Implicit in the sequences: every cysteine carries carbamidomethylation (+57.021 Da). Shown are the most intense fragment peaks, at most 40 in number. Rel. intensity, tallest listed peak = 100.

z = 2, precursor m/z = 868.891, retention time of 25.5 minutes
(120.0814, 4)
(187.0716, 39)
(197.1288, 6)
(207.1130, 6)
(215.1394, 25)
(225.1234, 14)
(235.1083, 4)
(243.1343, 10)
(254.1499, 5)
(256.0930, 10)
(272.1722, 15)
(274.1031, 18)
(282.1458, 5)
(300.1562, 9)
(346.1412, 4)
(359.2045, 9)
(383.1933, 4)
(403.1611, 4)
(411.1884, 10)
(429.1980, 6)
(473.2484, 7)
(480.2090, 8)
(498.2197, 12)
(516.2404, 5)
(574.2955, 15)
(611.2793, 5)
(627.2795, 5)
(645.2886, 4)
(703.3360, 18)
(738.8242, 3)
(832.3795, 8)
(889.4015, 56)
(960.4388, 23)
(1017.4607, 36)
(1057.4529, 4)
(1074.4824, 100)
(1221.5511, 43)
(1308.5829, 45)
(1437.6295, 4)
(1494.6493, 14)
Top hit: ELGESFGGAGEETNSPR
P(correct): 0.99
Modifications: none
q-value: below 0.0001
From protein: Chaperone protein DnaJ (dnaJ, Q7N8Y3)
Location: 339-355
Stretches of unproven order: E1-L2, P16-R17
Peak identities:
272.1722	y2
359.2045	y3
473.2484	y4
574.2955	y5
703.3360	y6
832.3795	y7
889.4015	y8
960.4388	y9
1017.4607	y10
1074.4824	y11
1221.5511	y12
611.2793	y12^2
1308.5829	y13
1437.6295	y14
1494.6493	y15
243.1343	b2
300.1562	b3
429.1980	b4
1057.4529	y11-17
738.8242	y15-18^2
225.1234	b2-18
282.1458	b3-18
411.1884	b4-18
498.2197	b5-18
645.2886	b6-18
215.1394	a2
187.0716	internal GE
207.1130	internal SF-28
235.1083	internal SF
256.0930	internal GES-18
274.1031	internal GES
120.0814	imm(F)

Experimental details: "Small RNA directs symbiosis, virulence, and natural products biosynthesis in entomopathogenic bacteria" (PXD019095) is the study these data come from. The sample comes from Photorhabdus laumondii. The protease here was trypsin. MS used: Q Exactive.